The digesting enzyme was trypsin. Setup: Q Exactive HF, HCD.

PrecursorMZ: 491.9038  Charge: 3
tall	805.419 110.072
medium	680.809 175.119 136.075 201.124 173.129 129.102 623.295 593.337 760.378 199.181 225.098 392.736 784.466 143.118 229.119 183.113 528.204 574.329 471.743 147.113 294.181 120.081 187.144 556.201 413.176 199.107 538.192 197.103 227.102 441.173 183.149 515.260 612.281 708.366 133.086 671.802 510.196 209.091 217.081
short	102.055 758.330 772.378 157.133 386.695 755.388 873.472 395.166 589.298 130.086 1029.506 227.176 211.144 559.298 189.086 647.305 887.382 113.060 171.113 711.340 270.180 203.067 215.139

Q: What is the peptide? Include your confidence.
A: {"IDSESHPDYAALR": "99%"}

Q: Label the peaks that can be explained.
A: 175.12: y1, 593.34: y5, 708.37: y6, 805.42: y7, 471.74: y8(2+), 1029.51: y9, 515.26: y9(2+), 623.30: y11(2+), 680.81: y12(2+), 229.12: b2, 671.80: y12-H2O(2+), 201.12: a2, 189.09: int SE-CO, 197.10: int SH-CO, 203.07: int DS, 217.08: int SE, 225.10: int SH, 441.17: int SESH, 102.06: imm. E, 110.07: imm. H, 136.08: imm. Y

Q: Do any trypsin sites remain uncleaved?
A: No site was missed.

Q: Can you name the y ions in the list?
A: y1, y5, y6, y7, y8, y9, y11 and y12.

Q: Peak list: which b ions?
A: b2.